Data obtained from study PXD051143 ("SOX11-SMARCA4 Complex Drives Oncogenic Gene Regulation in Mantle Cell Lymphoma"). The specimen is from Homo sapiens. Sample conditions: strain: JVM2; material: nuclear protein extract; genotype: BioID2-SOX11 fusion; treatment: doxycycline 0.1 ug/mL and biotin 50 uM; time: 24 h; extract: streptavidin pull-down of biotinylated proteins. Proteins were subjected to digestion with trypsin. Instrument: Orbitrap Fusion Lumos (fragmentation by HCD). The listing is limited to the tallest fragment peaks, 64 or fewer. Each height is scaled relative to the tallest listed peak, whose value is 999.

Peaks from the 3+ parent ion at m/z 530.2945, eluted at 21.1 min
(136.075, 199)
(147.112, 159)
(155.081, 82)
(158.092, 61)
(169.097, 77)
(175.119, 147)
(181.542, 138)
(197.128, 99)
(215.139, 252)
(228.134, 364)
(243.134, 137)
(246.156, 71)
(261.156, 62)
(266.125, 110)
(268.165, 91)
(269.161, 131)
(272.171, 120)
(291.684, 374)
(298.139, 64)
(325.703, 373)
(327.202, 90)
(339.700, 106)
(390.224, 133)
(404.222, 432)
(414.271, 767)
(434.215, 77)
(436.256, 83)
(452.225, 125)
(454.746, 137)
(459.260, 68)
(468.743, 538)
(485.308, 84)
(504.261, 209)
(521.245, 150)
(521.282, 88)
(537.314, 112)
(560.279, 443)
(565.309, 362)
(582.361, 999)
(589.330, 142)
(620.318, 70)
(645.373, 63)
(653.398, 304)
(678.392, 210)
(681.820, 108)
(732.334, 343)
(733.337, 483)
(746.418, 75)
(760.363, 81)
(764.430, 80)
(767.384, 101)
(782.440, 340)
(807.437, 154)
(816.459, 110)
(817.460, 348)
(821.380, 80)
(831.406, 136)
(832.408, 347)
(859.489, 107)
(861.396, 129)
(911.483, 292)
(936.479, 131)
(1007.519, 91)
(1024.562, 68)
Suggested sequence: HQK(+58.01)IIEEAPAPGIK
Confidence in the match: 0.75
Not ruled out: n/a
Labelled peaks: 147.112 -> y1 +K, 414.271 -> y4 +PGI, 485.308 -> y5 +A, 582.361 -> y6 +P, 291.684 -> y6++, 653.398 -> y7 +A, 327.202 -> y7++, 782.440 -> y8 +E, 911.483 -> y9 +E, 1024.562 -> y10 +I, 266.125 -> b2 +HQ, 452.225 -> b3 +K(+58.01), 565.309 -> b4 +I, 678.392 -> b5 +I, 339.700 -> b5++, 807.437 -> b6 +E, 404.222 -> b6++, 936.479 -> b7 +E, 468.743 -> b7++, 1007.519 -> b8 +A, 504.261 -> b8++, 764.430 -> y8-H2O, 434.215 -> b3-H2O, 537.314 -> a4, 155.081 -> internal PG, 169.097 -> internal AP, 215.139 -> internal IE-CO, 243.134 -> internal IE, 268.165 -> internal PGI, 298.139 -> internal EAP, 436.256 -> internal PAPGI